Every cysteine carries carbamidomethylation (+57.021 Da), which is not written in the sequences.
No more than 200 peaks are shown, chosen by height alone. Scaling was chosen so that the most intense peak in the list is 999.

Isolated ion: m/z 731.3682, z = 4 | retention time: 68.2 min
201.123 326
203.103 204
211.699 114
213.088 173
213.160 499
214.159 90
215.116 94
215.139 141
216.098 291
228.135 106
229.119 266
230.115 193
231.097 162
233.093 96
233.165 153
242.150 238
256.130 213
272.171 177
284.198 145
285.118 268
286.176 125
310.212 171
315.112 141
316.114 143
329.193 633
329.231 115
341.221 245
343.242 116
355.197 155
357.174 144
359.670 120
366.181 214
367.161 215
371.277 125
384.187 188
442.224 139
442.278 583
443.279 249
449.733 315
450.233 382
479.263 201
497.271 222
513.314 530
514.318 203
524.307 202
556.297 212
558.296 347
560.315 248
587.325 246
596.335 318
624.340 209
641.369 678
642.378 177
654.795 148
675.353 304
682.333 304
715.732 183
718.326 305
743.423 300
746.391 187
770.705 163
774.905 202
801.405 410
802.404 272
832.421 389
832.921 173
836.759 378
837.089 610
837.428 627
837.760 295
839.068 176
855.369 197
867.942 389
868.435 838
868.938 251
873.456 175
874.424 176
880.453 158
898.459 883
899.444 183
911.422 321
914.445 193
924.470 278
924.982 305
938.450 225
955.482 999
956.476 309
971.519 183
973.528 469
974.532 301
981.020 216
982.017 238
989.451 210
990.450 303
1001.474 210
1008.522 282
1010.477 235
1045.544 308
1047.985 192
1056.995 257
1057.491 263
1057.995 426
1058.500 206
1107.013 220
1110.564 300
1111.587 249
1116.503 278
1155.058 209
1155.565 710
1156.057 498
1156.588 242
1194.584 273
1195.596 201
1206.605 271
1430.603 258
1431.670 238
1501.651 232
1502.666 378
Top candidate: VIQSSVPVIVDFHAEWCGPCQALGPR [99%]
Modified residues: only the fixed ones
Chemical formula: C130H200N36O37S2
Calculated monoisotopic mass: 2921.4317 Da
Precursor error: +4.1 ppm
Share of listed intensity explained: 33%
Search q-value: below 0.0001
Interpreted peaks: b2 = 213.160, internal-ALG = 242.150, y2 = 272.171, internal-PVI = 310.212, internal-CGP = 315.112, y3 = 329.193, b3 = 341.221, y4 = 442.278, y4 M+1 = 443.279, y8²⁺ = 449.733, b5-H2O = 497.271, y5 = 513.314, y5 M+1 = 514.318, internal-PVIVD = 524.307, b6-H2O = 596.335, y6-NH3 = 624.340, y6 = 641.369, y7 = 801.405, y7 M+1 = 802.404, y8 = 898.459, y9-NH3 = 938.450, y9 = 955.482, y18-H2O²⁺ = 1047.985, y18²⁺ = 1056.995, y18²⁺ M+1 = 1057.491, y18²⁺ M+2 = 1057.995, y18²⁺ M+3 = 1058.500, y20²⁺ = 1155.058, y13 = 1501.651, y13 M+1 = 1502.666
Probably mixed in: AITEPTGYELLADSITHHGAVWTANVR, charge 4, m/z 731.38; its peaks: b3 = 286.176, y5 = 560.315, y6 = 746.391, y9 = 973.528

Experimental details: Proteolytic enzyme: trypsin. Fragmentation was carried out by HCD.